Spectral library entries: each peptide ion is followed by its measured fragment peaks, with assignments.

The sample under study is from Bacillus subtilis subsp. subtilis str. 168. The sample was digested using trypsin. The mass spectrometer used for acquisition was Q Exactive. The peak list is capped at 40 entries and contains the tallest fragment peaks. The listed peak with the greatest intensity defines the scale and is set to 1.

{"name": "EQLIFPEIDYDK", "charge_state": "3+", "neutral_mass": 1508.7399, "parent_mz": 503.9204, "msms": [[101.072,0.039,"immonium Q"],[120.081,0.512,"immonium F"],[129.066,0.085],[129.103,0.081,"y1-H2O"],[133.086,0.070],[136.076,0.109,"immonium Y"],[147.112,0.058,"y1"],[149.045,0.133],[167.055,0.287],[168.057,0.062],[192.069,0.110],[227.102,0.055],[239.095,0.071],[240.097,0.134,"b2-H2O"],[249.162,0.044],[258.108,0.056,"b2"],[262.140,0.044,"y2"],[278.067,0.042],[288.204,0.048],[299.062,1.000],[304.805,0.049],[344.975,0.107],[353.182,0.147,"b3-H2O"],[359.027,0.171],[371.193,0.095,"b3"],[407.760,0.037],[415.035,0.205],[425.204,0.109,"y3"],[540.233,0.106,"y4"],[580.016,0.042],[653.312,0.065,"y5"],[749.847,0.047],[879.420,0.065,"y7"],[1159.494,0.045]]}
Reliability: very strong

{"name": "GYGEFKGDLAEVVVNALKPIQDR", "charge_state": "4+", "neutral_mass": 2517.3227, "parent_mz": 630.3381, "msms": [[102.056,0.098,"immonium E"],[120.081,0.180,"immonium F"],[129.103,0.457],[136.076,0.718,"immonium Y"],[171.149,0.141,"int VV-CO"],[175.119,0.157,"y1"],[187.071,0.071,"int GE"],[187.144,0.247],[193.098,1.000,"a2"],[199.144,0.110,"int VV"],[201.087,0.063,"int AE"],[201.123,0.066],[214.118,0.076,"int VN"],[215.140,0.113],[221.093,0.193,"b2"],[276.171,0.088,"int FK"],[285.158,0.087,"int VNA"],[384.223,0.054,"int VVNA"],[628.342,0.665,"y5"],[740.926,0.168,"y13²⁺"],[741.438,0.086],[756.436,0.296,"y6"],[854.368,0.124,"b8"],[869.526,0.140,"y7"],[913.488,0.062],[940.555,0.099,"y8"],[947.446,0.092],[967.455,0.148,"b9"],[1038.496,0.095,"b10"],[1044.526,0.102],[1054.601,0.564,"y9"],[1153.669,0.534,"y10"],[1167.529,0.092,"b11"],[1252.741,0.555,"y11"],[1351.808,0.344,"y12"],[1551.883,0.110,"y14"],[1837.026,0.200,"y17"],[1965.114,0.070,"y18"],[2112.195,0.062,"y19"],[2298.247,0.391,"y21"]]}
Reliability: very strong